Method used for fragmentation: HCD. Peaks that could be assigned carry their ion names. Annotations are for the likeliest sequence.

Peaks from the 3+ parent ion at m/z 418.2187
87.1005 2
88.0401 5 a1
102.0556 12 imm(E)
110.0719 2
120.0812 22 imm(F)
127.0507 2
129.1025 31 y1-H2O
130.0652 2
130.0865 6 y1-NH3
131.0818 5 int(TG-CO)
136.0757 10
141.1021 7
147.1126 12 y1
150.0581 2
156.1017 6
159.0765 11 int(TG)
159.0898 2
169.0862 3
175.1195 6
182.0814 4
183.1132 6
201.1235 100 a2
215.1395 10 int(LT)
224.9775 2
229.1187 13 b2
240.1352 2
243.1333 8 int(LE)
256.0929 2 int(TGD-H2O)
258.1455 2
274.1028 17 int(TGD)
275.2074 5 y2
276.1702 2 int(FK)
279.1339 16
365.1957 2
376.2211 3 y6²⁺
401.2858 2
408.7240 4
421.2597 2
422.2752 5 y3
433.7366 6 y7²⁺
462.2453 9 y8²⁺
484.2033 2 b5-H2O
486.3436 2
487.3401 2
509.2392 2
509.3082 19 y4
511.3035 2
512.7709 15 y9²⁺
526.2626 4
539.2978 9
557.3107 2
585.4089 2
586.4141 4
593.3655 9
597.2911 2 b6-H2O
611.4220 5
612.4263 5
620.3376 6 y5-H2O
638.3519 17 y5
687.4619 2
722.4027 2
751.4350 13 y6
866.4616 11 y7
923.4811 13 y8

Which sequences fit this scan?
- DLTGDLESFKK (prob. 99%)

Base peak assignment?
Peak m/z 201.1235 -> a2: the first 2 residues (DL), charge 1+, minus CO.